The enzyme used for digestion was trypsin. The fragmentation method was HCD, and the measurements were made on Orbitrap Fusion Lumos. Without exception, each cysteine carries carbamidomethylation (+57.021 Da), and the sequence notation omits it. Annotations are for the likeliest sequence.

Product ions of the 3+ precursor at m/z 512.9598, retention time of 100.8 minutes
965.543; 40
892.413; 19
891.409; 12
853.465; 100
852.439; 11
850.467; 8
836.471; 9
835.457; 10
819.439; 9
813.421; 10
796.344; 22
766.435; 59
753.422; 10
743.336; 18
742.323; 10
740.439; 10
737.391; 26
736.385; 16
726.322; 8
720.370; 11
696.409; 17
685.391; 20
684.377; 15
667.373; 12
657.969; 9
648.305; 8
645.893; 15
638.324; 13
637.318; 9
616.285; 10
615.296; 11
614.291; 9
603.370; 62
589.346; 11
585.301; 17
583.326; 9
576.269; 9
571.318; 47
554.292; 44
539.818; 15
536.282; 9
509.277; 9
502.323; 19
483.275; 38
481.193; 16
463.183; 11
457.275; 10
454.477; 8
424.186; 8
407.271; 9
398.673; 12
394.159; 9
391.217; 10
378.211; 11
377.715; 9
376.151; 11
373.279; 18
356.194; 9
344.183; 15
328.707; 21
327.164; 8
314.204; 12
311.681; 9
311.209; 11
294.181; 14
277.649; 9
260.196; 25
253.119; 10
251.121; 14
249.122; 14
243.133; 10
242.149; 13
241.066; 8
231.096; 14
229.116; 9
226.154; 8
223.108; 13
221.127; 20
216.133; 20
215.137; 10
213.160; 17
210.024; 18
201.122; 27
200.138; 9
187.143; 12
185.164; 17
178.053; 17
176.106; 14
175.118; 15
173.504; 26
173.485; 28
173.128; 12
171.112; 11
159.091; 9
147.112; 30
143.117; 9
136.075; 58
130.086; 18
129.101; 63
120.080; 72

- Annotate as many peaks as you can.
  147.11: y1+ +K, 260.20: y2+ +L, 373.28: y3+ +I, 187.14: y3++, 502.32: y4+ +E, 603.37: y5+ +T, 766.44: y6+ +Y, 853.47: y7+ +S, 216.13: b2+ +SK, 457.28: b4+ +LQ, 571.32: b5+ +N, 129.10: y1-H2O+, 130.09: y1-NH3+, 835.46: y7-H2O+, 311.21: b3-H2O+, 554.29: b5-NH3+, 277.65: b5-NH3++, 667.37: b6-NH3+, 753.42: b7-H2O+, 344.18: int. TEI, 356.19: int. LQN, 376.15: int. YTE-H2O, 394.16: int. YTE, 481.19: int. SYTE, 136.08: imm Y

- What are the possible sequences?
  SKLQNLSYTEILK
Estimated probability: 99%
Competing matches: nothing close

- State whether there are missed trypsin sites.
  The sequence shows 1: after K2.

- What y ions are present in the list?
  y1, y2, y3, y4, y5, y6 and y7.